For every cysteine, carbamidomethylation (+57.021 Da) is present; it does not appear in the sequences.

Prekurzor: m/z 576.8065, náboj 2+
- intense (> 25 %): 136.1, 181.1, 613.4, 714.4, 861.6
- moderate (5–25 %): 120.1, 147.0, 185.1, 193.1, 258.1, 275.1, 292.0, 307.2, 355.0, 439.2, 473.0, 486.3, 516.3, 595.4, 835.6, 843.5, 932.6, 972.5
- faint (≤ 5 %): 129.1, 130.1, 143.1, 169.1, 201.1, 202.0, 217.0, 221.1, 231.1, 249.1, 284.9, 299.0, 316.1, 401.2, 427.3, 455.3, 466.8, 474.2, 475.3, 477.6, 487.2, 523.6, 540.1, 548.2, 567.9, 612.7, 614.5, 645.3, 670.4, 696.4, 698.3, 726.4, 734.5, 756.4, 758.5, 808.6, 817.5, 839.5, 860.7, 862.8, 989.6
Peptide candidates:
1. YQFTPAFLR(+10) [99%]
Monoisotopic mass: 1151.6003 Da | Precursor error: -1.6 ppm | Matched intensity: 52% | Backbone bonds with an ion: 6 of 8 | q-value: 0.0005 | Neutral mass: 1151.598 Da | Order taken from the database: A6-L8
Matched peaks:
m/z 185.1: y1
m/z 516.3: y4
m/z 613.4: y5
m/z 714.4: y6
m/z 861.6: y7
m/z 989.6: y8
m/z 292.0: b2
m/z 439.2: b3
m/z 540.1: b4
m/z 427.3: y3-H2O
m/z 595.4: y5-H2O
m/z 696.4: y6-H2O
m/z 843.5: y7-H2O
m/z 972.5: y8-NH3
m/z 275.1: b2-NH3
m/z 120.1: Imm-F
m/z 614.5: y5 isotope

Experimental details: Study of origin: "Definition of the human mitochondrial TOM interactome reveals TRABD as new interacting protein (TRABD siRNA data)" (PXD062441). organism=Homo sapiens. The sample: strain: HEK293 Flp-In T-REx; material: whole cell lysate; medium: SILAC DMEM high glucose with 10% dialyzed FBS; time: 72 h after siRNA transfection; silac mix: TRABD siRNA versus non-targeting siRNA. enzyme=trypsin. Instrument and fragmentation method: Orbitrap Ascend, HCD. Expect fragment mass errors of up to 0.5 m/z.